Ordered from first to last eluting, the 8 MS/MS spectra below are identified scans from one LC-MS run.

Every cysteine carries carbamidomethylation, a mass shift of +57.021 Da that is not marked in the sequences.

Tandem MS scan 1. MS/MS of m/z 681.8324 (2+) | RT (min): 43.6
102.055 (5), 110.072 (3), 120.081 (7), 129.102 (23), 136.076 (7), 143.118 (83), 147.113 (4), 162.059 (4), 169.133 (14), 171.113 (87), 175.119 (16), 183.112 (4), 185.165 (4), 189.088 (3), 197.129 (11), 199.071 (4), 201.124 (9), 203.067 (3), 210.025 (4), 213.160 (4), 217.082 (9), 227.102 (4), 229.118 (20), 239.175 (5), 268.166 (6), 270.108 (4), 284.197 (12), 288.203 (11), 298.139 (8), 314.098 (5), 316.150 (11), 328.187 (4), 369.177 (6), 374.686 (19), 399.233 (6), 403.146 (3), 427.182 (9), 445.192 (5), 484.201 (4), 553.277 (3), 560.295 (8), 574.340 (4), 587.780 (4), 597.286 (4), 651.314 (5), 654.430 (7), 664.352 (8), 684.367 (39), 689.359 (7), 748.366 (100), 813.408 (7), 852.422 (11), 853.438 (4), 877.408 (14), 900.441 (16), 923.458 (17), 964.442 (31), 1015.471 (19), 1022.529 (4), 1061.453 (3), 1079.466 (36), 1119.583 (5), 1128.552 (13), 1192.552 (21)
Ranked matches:
1) AVLDSEPSM[Oxidation]EIR [99%]
Modified residues: oxidation on M9
Chemical formula: C56H95N15O22S
Calculated monoisotopic mass: 1361.6497 Da
Cleavages seen: 8 of 11
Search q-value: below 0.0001
Source protein: Heat shock protein 90 (HSP2, D7FJU9)
Position in protein: 63-74
Assigned peaks:
102.055 5 imm E
110.072 3 none
120.081 7 none
129.102 23 none
136.076 7 none
143.118 83 a2
147.113 4 none
162.059 4 none
169.133 14 none
171.113 87 b2
175.119 16 y1
183.112 4 none
185.165 4 VL-CO internal
189.088 3 SE-CO internal
197.129 11 none
199.071 4 SE-H2O internal
201.124 9 LD-CO internal
203.067 3 DS internal
210.025 4 none
213.160 4 VL internal
217.082 9 SE internal
227.102 4 EP internal
229.118 20 LD internal
239.175 5 none
268.166 6 none
270.108 4 none
284.197 12 b3
288.203 11 y2
298.139 8 LDS-H2O internal
314.098 5 none
316.150 11 LDS internal
328.187 4 VLD internal
369.177 6 none
374.686 19 y6^2
399.233 6 y3-H2O
403.146 3 none
427.182 9 none
445.192 5 LDSE internal
484.201 4 none
553.277 3 none
560.295 8 none
574.340 4 none
587.780 4 y10-H2O^2
597.286 4 b6-H2O
651.314 5 y5
654.430 7 none
664.352 8 none
684.367 39 y6-CH4SO
689.359 7 none
748.366 100 y6
813.408 7 y7-CH4SO
852.422 11 none
853.438 4 none
877.408 14 y7
900.441 16 y8-CH4SO
923.458 17 none
964.442 31 y8
1015.471 19 y9-CH4SO
1022.529 4 none
1061.453 3 y9-H2O
1079.466 36 y9
1119.583 5 none
1128.552 13 y10-CH4SO
1192.552 21 y10

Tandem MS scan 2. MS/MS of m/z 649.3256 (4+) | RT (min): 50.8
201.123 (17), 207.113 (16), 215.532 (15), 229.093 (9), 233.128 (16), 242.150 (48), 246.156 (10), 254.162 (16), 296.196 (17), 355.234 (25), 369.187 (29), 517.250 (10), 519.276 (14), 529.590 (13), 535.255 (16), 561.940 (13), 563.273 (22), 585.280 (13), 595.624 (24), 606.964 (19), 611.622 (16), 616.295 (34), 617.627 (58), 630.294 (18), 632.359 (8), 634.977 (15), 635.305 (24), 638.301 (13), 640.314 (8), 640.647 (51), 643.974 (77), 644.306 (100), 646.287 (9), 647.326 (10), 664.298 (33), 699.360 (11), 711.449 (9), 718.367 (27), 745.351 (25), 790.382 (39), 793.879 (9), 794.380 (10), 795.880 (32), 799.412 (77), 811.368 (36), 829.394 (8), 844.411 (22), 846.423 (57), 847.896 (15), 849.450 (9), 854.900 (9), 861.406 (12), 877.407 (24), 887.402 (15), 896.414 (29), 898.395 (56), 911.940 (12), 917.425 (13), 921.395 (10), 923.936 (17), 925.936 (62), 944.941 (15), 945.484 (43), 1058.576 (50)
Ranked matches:
1) VTILQRPKDADSASDVSFEECVK [90%]
Modified residues: only the fixed ones
Chemical formula: C110H180N30O40S
Calculated monoisotopic mass: 2593.2694 Da
Cleavages seen: 7 of 22
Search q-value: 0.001
Source protein: Uncharacterized protein (Esi_0220_0028, D8LIN1)
Position in protein: 11-33
Assigned peaks:
201.123 17 b2
207.113 16 none
215.532 15 none
229.093 9 none
233.128 16 none
242.150 48 none
246.156 10 none
254.162 16 none
296.196 17 b3-H2O
355.234 25 none
369.187 29 none
517.250 10 y4-H2O
519.276 14 none
529.590 13 none
535.255 16 y4
561.940 13 none
563.273 22 none
585.280 13 none
595.624 24 none
606.964 19 none
611.622 16 none
616.295 34 none
617.627 58 none
630.294 18 none
632.359 8 none
634.977 15 none
635.305 24 none
638.301 13 none
640.314 8 none
640.647 51 none
643.974 77 none
644.306 100 none
646.287 9 y5-H2O
647.326 10 none
664.298 33 y5
699.360 11 none
711.449 9 b6
718.367 27 none
745.351 25 none
790.382 39 none
793.879 9 none
794.380 10 none
795.880 32 none
799.412 77 b15^2
811.368 36 y6
829.394 8 none
844.411 22 none
846.423 57 none
847.896 15 none
849.450 9 none
854.900 9 none
861.406 12 none
877.407 24 none
887.402 15 none
896.414 29 none
898.395 56 y7
911.940 12 none
917.425 13 none
921.395 10 none
923.936 17 none
925.936 62 none
944.941 15 none
945.484 43 none
1058.576 50 none

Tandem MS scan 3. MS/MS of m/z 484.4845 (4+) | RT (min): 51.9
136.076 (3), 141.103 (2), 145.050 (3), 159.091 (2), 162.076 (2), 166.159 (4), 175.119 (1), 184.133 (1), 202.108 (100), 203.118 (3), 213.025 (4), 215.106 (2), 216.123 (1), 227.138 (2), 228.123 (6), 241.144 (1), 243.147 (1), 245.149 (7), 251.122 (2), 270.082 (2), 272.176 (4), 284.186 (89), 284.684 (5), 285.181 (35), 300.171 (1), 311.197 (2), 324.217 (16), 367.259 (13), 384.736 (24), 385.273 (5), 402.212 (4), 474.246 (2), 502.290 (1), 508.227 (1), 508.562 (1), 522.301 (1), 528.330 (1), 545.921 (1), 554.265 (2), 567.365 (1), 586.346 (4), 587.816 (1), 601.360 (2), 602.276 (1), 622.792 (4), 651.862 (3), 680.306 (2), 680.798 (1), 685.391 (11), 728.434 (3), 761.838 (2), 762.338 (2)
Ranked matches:
1) LWIYDHCPYCVRPR [90%]
Modified residues: only the fixed ones
Chemical formula: C88H127N25O21S2
Calculated monoisotopic mass: 1933.9080 Da
Cleavages seen: 7 of 13
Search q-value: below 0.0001
Source protein: Glutaredoxin 2 (Esi_0256_0009, D7FTR2)
Position in protein: 20-33
Assigned peaks:
136.076 3 imm Y
141.103 2 none
145.050 3 none
159.091 2 imm W
162.076 2 none
166.159 4 none
175.119 1 y1
184.133 1 none
202.108 100 none
203.118 3 none
213.025 4 none
215.106 2 none
216.123 1 none
227.138 2 none
228.123 6 none
241.144 1 none
243.147 1 none
245.149 7 none
251.122 2 none
270.082 2 none
272.176 4 none
284.186 89 none
284.684 5 none
285.181 35 none
300.171 1 b2
311.197 2 none
324.217 16 none
367.259 13 none
384.736 24 none
385.273 5 none
402.212 4 none
474.246 2 y7^2
502.290 1 none
508.227 1 y11^3
508.562 1 y11^3 isotope
522.301 1 none
528.330 1 none
545.921 1 y12^3
554.265 2 y8^2
567.365 1 none
586.346 4 none
587.816 1 none
601.360 2 none
602.276 1 none
622.792 4 y9^2
651.862 3 none
680.306 2 y10^2
680.798 1 none
685.391 11 none
728.434 3 none
761.838 2 y11^2
762.338 2 y11^2 isotope

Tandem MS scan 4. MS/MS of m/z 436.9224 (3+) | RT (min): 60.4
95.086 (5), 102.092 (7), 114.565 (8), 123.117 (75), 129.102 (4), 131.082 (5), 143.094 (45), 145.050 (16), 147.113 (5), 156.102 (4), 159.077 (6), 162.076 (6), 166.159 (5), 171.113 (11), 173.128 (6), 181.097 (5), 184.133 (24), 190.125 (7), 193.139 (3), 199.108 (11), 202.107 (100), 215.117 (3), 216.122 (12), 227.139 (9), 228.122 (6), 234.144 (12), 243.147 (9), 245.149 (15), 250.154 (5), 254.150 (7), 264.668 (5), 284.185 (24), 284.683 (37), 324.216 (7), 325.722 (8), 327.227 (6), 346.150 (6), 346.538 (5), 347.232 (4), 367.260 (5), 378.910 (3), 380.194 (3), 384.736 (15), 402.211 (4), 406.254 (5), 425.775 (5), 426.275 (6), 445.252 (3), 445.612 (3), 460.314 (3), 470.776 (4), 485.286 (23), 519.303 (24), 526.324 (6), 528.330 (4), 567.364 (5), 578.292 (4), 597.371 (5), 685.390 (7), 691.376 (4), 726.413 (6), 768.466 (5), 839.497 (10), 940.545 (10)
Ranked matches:
1) ASIPTIEHLLSK [90%]
Modified residues: none
Chemical formula: C59H101N15O18
Calculated monoisotopic mass: 1307.7449 Da
Cleavages seen: 10 of 11
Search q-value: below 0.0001
Source protein: Phosphoglycerate kinase (Esi_0151_0005, D8LFP9)
Position in protein: 86-97
Assigned peaks:
95.086 5 none
102.092 7 none
114.565 8 none
123.117 75 none
129.102 4 y1-H2O
131.082 5 a2
143.094 45 none
145.050 16 none
147.113 5 y1
156.102 4 none
159.077 6 b2
162.076 6 none
166.159 5 none
171.113 11 none
173.128 6 none
181.097 5 none
184.133 24 none
190.125 7 none
193.139 3 none
199.108 11 none
202.107 100 none
215.117 3 none
216.122 12 none
227.139 9 none
228.122 6 none
234.144 12 y2
243.147 9 none
245.149 15 none
250.154 5 none
254.150 7 b3-H2O
264.668 5 none
284.185 24 none
284.683 37 none
324.216 7 none
325.722 8 none
327.227 6 none
346.150 6 none
346.538 5 y9^3
347.232 4 y3
367.260 5 none
378.910 3 none
380.194 3 none
384.736 15 none
402.211 4 none
406.254 5 none
425.775 5 none
426.275 6 none
445.252 3 none
445.612 3 none
460.314 3 y4
470.776 4 y8^2
485.286 23 none
519.303 24 y9^2
526.324 6 none
528.330 4 none
567.364 5 none
578.292 4 none
597.371 5 y5
685.390 7 none
691.376 4 none
726.413 6 y6
768.466 5 none
839.497 10 y7
940.545 10 y8

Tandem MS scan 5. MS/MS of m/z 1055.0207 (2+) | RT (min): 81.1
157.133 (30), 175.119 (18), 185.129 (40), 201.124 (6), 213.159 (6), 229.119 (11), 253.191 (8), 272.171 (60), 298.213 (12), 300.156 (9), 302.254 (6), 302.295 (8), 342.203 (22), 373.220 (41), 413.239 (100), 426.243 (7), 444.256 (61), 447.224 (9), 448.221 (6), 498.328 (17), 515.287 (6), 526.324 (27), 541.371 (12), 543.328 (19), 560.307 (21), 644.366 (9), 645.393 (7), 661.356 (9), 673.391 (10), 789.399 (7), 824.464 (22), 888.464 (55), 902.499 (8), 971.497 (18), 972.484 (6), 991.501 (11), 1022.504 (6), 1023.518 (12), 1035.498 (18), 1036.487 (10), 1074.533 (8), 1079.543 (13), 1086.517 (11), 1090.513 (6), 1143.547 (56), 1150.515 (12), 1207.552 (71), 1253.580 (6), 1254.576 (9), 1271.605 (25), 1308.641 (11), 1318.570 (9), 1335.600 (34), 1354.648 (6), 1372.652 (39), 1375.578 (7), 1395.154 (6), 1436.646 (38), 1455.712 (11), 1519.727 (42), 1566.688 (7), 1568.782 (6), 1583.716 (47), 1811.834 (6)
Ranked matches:
1) AILDIFTQGDM[Oxidation]PM[Oxidation]TVATPR [99%]
Modified residues: oxidation on M11 and oxidation on M13
Chemical formula: C91H149N23O30S2
Calculated monoisotopic mass: 2108.0282 Da
Cleavages seen: 16 of 18
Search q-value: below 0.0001
Source protein: Uncharacterized protein (Esi_0357_0021, D7FZ85)
Position in protein: 224-242
Assigned peaks:
157.133 30 a2
175.119 18 y1
185.129 40 b2
201.124 6 TV internal
213.159 6 none
229.119 11 LD internal
253.191 8 none
272.171 60 y2
298.213 12 b3
300.156 9 none
302.254 6 none
302.295 8 none
342.203 22 ILD internal
373.220 41 y3
413.239 100 b4
426.243 7 y4-H2O
444.256 61 y4
447.224 9 none
448.221 6 none
498.328 17 a5
515.287 6 none
526.324 27 b5
541.371 12 none
543.328 19 y5
560.307 21 none
644.366 9 y6
645.393 7 a6
661.356 9 none
673.391 10 b6
789.399 7 none
824.464 22 y8-CH4SO
888.464 55 y8
902.499 8 b8
971.497 18 y9-CH4SO
972.484 6 none
991.501 11 none
1022.504 6 none
1023.518 12 none
1035.498 18 y9
1036.487 10 none
1074.533 8 b10
1079.543 13 none
1086.517 11 none
1090.513 6 none
1143.547 56 y11-CH4SO
1150.515 12 y10
1207.552 71 y11
1253.580 6 none
1254.576 9 none
1271.605 25 y12-CH4SO
1308.641 11 none
1318.570 9 y12-NH3
1335.600 34 y12
1354.648 6 none
1372.652 39 y13-CH4SO
1375.578 7 none
1395.154 6 none
1436.646 38 y13
1455.712 11 none
1519.727 42 y14-CH4SO
1566.688 7 none
1568.782 6 none
1583.716 47 y14
1811.834 6 y16

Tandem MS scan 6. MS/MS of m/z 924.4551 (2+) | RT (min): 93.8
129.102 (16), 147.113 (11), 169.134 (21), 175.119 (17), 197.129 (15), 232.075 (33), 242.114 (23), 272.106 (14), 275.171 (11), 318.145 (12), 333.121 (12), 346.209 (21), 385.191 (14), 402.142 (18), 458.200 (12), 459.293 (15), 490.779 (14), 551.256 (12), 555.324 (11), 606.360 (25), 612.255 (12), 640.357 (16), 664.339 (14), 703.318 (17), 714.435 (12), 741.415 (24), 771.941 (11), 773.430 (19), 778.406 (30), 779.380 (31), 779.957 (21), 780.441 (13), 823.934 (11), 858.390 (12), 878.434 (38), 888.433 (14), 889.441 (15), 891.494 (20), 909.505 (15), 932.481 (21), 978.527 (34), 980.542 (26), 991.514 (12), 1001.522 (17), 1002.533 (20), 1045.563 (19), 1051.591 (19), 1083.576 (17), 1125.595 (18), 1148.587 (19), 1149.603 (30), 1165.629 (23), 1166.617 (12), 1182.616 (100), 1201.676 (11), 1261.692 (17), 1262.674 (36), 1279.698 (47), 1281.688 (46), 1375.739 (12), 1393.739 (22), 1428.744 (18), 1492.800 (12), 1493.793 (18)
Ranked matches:
1) ACTSFVGFSIGDFLAQK [99%]
Modified residues: only the fixed ones
Chemical formula: C84H126N20O25S
Calculated monoisotopic mass: 1846.8924 Da
Cleavages seen: 14 of 16
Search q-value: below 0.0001
Source protein: Uncharacterized protein (Esi_0010_0105, D8LC10)
Position in protein: 143-159
Assigned peaks:
129.102 16 y1-H2O
147.113 11 y1
169.134 21 none
175.119 17 none
197.129 15 none
232.075 33 b2
242.114 23 none
272.106 14 none
275.171 11 y2
318.145 12 none
333.121 12 b3
346.209 21 y3
385.191 14 none
402.142 18 b4-H2O
458.200 12 none
459.293 15 y4
490.779 14 none
551.256 12 none
555.324 11 none
606.360 25 y5
612.255 12 none
640.357 16 none
664.339 14 none
703.318 17 none
714.435 12 none
741.415 24 none
771.941 11 none
773.430 19 none
778.406 30 y7
779.380 31 none
779.957 21 none
780.441 13 none
823.934 11 none
858.390 12 none
878.434 38 none
888.433 14 none
889.441 15 none
891.494 20 y8
909.505 15 none
932.481 21 none
978.527 34 y9
980.542 26 none
991.514 12 none
1001.522 17 none
1002.533 20 none
1045.563 19 none
1051.591 19 none
1083.576 17 none
1125.595 18 y10
1148.587 19 none
1149.603 30 none
1165.629 23 none
1166.617 12 none
1182.616 100 y11
1201.676 11 none
1261.692 17 none
1262.674 36 none
1279.698 47 none
1281.688 46 y12
1375.739 12 none
1393.739 22 none
1428.744 18 y13
1492.800 12 none
1493.793 18 none
Apparently also in the isolation window: RLGLDVSPAAANIDVPVFYVEGLEVK (3+), giving 555.324 b5, 1051.591 b11, 1083.576 y9, 1165.629 b12, 1279.698 y11, 1393.739 b14, 1493.793 y13

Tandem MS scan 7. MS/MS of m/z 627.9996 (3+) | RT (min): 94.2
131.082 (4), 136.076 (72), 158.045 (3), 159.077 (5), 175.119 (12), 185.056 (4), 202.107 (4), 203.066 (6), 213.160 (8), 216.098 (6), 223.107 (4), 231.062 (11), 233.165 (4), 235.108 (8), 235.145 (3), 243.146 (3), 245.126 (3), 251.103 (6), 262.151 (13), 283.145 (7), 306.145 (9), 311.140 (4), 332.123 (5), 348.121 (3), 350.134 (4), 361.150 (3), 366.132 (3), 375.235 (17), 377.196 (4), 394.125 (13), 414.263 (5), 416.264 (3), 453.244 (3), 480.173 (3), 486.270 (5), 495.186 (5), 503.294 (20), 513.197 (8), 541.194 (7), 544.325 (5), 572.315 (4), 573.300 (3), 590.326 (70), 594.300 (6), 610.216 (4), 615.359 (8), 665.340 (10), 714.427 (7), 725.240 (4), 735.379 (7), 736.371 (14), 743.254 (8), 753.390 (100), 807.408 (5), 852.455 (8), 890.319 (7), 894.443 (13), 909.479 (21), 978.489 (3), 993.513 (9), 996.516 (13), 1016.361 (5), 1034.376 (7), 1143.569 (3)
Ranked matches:
1) SAFIGAAASIVSAAASNAFR [90%]
Modified residues: none
Chemical formula: C83H132N24O26
Calculated monoisotopic mass: 1880.9745 Da
Cleavages seen: 9 of 19
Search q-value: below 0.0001
Source protein: Mitochondrial carrier protein (Esi_0294_0024, D7FVK5)
Position in protein: 268-287
Assigned peaks:
131.082 4 a2
136.076 72 none
158.045 3 none
159.077 5 b2
175.119 12 y1
185.056 4 none
202.107 4 none
203.066 6 none
213.160 8 none
216.098 6 none
223.107 4 none
231.062 11 none
233.165 4 none
235.108 8 none
235.145 3 none
243.146 3 none
245.126 3 none
251.103 6 none
262.151 13 none
283.145 7 none
306.145 9 b3
311.140 4 none
332.123 5 none
348.121 3 none
350.134 4 none
361.150 3 none
366.132 3 none
375.235 17 none
377.196 4 none
394.125 13 none
414.263 5 none
416.264 3 none
453.244 3 none
480.173 3 none
486.270 5 none
495.186 5 none
503.294 20 none
513.197 8 none
541.194 7 none
544.325 5 none
572.315 4 none
573.300 3 none
590.326 70 none
594.300 6 y5
610.216 4 none
615.359 8 none
665.340 10 y6
714.427 7 none
725.240 4 none
735.379 7 none
736.371 14 y7
743.254 8 none
753.390 100 none
807.408 5 y8
852.455 8 none
890.319 7 none
894.443 13 y9
909.479 21 none
978.489 3 none
993.513 9 y10
996.516 13 none
1016.361 5 none
1034.376 7 none
1143.569 3 none

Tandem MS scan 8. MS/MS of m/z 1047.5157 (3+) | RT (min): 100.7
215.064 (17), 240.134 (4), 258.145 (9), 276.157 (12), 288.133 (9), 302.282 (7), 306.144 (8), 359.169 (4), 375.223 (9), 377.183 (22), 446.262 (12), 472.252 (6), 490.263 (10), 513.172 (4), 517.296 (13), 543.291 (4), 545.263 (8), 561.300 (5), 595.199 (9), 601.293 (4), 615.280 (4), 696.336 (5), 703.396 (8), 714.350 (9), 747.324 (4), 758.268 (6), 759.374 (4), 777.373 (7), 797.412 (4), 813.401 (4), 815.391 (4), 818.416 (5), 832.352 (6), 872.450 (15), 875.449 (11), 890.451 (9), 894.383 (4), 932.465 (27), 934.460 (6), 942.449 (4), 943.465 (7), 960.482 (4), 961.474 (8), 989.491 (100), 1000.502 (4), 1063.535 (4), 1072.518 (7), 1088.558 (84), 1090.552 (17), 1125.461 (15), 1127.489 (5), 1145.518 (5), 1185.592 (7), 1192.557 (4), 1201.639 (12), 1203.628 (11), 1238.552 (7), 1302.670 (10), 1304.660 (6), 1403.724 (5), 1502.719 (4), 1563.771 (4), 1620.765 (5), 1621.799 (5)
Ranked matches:
1) GTFAIADTLAEITSEGCTTIVGGGDSVAAVEK [99%]
Modified residues: only the fixed ones
Chemical formula: C133H218N34O51S
Calculated monoisotopic mass: 3139.5231 Da
Cleavages seen: 24 of 31
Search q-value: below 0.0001
Source protein: Phosphoglycerate kinase (Esi_0151_0005, D8LFP9)
Position in protein: 378-409
Assigned peaks:
215.064 17 none
240.134 4 none
258.145 9 y2-H2O
276.157 12 y2
288.133 9 b3-H2O
302.282 7 none
306.144 8 b3
359.169 4 b4-H2O
375.223 9 y3
377.183 22 b4
446.262 12 y4
472.252 6 b5-H2O
490.263 10 b5
513.172 4 none
517.296 13 y5
543.291 4 b6-H2O
545.263 8 none
561.300 5 b6
595.199 9 none
601.293 4 none
615.280 4 none
696.336 5 none
703.396 8 y7
714.350 9 none
747.324 4 none
758.268 6 none
759.374 4 b8-H2O
777.373 7 b8
797.412 4 none
813.401 4 none
815.391 4 none
818.416 5 y8
832.352 6 none
872.450 15 b9-H2O
875.449 11 y9
890.451 9 b9
894.383 4 none
932.465 27 y10
934.460 6 none
942.449 4 none
943.465 7 none
960.482 4 none
961.474 8 none
989.491 100 y11
1000.502 4 none
1063.535 4 none
1072.518 7 b11-H2O
1088.558 84 y12
1090.552 17 b11
1125.461 15 none
1127.489 5 none
1145.518 5 none
1185.592 7 b12-H2O
1192.557 4 none
1201.639 12 y13
1203.628 11 b12
1238.552 7 none
1302.670 10 y14
1304.660 6 b13
1403.724 5 y15
1502.719 4 b15-H2O
1563.771 4 y16
1620.765 5 y17
1621.799 5 none

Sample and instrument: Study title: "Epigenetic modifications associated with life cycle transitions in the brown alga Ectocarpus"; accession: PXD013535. This sample is of Ectocarpus siliculosus origin. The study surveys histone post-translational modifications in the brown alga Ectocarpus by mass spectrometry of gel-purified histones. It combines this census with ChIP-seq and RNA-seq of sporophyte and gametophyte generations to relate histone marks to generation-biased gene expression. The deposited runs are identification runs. Sample conditions: strain: Ec32; material: histones from isolated nuclei; extract: acid-extracted histones, SDS-PAGE gel band, protease digest. The peptides result from digestion with trypsin. MS2 spectra: HCD, acquired on Q Exactive HF-X.